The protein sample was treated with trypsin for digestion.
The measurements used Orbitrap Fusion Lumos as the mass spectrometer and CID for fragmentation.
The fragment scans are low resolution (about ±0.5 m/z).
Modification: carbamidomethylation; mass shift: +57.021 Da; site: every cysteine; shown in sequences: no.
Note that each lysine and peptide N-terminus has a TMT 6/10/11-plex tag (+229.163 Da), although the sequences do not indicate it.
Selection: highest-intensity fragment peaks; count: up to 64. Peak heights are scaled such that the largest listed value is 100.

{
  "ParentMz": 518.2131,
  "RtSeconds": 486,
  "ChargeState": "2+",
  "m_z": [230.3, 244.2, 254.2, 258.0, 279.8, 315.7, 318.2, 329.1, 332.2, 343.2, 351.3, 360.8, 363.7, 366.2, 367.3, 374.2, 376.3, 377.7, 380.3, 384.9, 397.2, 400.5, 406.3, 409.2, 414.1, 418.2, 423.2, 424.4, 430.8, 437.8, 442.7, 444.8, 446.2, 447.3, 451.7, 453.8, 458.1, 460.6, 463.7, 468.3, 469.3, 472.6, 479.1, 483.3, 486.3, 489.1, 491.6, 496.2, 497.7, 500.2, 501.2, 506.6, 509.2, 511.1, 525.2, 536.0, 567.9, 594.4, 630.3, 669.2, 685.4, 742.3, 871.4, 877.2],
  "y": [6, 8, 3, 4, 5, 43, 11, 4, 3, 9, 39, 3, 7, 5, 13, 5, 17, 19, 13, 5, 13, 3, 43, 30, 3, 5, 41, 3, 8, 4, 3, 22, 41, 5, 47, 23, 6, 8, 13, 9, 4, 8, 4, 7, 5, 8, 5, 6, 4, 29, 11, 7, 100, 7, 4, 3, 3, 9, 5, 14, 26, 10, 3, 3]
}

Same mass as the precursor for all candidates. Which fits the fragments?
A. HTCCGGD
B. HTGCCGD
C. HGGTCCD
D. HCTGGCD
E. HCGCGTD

B. The b and y ion matches total 6 for A, 11 for B, 6 for C, 8 for D and 4 for E.

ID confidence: confident, 98%
Annotated peaks:
509.2 → precursor-H2O²⁺
451.7 → b(6)²⁺
423.2 → b(5)²⁺
351.3 → y(3)
685.4 → b(4)
669.2 → y(6)
367.3 → b(1)
468.3 → b(2)
511.1 → y(4)